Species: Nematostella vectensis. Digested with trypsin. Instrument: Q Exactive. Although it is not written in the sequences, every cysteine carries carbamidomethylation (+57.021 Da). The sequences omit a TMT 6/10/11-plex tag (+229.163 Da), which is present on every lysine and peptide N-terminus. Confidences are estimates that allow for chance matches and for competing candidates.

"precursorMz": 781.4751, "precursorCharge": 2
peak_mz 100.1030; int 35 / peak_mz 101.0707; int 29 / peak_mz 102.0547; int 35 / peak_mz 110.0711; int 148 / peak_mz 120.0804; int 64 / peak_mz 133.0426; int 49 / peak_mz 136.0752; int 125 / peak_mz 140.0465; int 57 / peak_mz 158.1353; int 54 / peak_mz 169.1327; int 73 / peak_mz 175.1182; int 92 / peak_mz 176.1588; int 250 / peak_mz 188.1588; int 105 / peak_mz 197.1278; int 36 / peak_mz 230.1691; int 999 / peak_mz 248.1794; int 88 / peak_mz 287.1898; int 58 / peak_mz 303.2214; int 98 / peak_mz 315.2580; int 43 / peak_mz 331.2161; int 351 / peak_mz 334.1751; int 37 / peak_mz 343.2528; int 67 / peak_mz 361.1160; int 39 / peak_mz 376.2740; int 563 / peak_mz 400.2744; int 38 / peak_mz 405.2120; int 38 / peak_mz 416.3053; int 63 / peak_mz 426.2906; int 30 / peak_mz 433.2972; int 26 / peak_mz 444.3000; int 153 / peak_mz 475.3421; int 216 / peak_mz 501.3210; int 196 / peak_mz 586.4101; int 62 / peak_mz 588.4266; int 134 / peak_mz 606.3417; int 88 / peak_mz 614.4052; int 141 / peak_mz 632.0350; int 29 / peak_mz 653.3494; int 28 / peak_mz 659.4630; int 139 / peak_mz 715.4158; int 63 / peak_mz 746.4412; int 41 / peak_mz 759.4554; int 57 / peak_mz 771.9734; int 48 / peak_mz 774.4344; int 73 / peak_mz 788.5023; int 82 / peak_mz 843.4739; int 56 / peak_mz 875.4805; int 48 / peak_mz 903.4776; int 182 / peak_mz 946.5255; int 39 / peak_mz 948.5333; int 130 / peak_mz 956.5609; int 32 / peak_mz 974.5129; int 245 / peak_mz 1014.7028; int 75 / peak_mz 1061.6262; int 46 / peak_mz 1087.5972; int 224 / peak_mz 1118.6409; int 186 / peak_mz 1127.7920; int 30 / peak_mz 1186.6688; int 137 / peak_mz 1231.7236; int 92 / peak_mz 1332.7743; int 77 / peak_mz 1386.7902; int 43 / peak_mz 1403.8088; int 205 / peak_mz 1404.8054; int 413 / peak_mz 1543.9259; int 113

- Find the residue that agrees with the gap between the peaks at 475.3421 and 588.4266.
  Observed difference: 113.0845. Matching residue: leucine or isoleucine (L/I). Residue mass: 113.0841.

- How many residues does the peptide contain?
  Number of residues: 10.

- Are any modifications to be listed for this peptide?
  The answer is no.

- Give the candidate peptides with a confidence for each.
  1) TIGLCEALVK, confident

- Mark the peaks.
  102.0547 -> E immonium; 133.0426 -> C(cam) immonium; 230.1691 -> intact tag; 303.2214 -> a1; 331.2161 -> b1; 361.1160 -> internal CEA; 376.2740 -> y1; 416.3053 -> a2; 426.2906 -> b2-18; 444.3000 -> b2; 475.3421 -> y2; 501.3210 -> b3; 586.4101 -> a4; 588.4266 -> y3; 614.4052 -> b4; 659.4630 -> y4; 746.4412 -> a5; 774.4344 -> b5; 788.5023 -> y5; 875.4805 -> a6; 903.4776 -> b6; 948.5333 -> y6; 974.5129 -> b7; 1061.6262 -> y7; 1087.5972 -> b8; 1118.6409 -> y8; 1186.6688 -> b9; 1231.7236 -> y9

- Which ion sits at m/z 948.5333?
  m/z 948.5333, ion y6, the last 6 residues (CEALVK), charge 1+.

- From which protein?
  Vacuolar fusion protein CCZ1 homolog (v1g238755, A7RJI7), residues 47 to 56.

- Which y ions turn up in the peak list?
  y1, y2, y3, y4, y5, y6, y7, y8 and y9.

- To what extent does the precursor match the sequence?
  With a calculated m/z of 781.4730, the error comes to +2.7 ppm.